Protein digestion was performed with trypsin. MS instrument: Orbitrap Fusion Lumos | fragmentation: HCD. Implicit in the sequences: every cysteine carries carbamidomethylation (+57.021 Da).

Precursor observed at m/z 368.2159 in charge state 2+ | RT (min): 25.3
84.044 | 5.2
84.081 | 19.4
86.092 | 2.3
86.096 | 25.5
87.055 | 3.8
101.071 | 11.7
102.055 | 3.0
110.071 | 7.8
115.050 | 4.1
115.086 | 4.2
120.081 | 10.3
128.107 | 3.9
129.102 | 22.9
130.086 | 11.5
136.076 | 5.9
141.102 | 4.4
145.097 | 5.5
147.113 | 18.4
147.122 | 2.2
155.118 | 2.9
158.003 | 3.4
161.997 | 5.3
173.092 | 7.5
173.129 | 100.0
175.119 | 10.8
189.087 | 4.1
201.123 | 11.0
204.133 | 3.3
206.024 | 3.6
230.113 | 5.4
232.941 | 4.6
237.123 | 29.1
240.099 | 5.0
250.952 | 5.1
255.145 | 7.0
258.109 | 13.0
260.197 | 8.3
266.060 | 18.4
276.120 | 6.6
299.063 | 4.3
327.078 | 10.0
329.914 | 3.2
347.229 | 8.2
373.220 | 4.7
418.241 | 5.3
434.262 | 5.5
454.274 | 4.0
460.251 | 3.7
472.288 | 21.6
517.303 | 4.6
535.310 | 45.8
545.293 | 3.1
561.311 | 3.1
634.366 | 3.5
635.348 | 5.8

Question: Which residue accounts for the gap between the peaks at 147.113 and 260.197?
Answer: gap=113.084; residue=leucine or isoleucine (L/I); residue mass=113.084

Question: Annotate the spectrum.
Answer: y1 +K = 147.113, y2 +L = 260.197, y3 +S = 347.229, y4 +S = 434.262, y5 +T = 535.310, b2 +TV = 201.123, y1-18 = 129.102, y1-17 = 130.086, y5-18 = 517.303, a2 = 173.129, int TS = 189.087, int TSS-18 = 258.109, int TSS = 276.120, imm(K-17) = 84.081, imm(L/I) = 86.096

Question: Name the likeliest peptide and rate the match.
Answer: TVTSSLK
Chance of being right: 0.99